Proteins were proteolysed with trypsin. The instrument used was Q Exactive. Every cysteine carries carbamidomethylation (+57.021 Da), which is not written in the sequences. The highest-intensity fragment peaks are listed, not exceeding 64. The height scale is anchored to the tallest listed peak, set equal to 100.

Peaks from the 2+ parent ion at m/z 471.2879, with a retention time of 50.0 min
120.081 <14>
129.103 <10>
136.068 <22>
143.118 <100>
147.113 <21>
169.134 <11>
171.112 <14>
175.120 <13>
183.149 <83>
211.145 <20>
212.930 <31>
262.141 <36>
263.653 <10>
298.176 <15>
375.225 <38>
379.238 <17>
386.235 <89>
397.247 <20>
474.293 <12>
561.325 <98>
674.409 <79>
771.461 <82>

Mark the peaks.
129.103 -> y1-18; 143.118 -> a2; 147.113 -> y1; 171.112 -> b2; 183.149 -> internal LP-28; 211.145 -> internal LP; 262.141 -> y2; 298.176 -> internal PLS; 375.225 -> y3; 386.235 -> y7^2; 397.247 -> internal PLSV; 474.293 -> y4; 561.325 -> y5; 674.409 -> y6; 771.461 -> y7

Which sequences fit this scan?
  GLPLSVIDK | 0.99

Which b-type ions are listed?
b2.

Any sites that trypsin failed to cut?
Missed cleavages: none.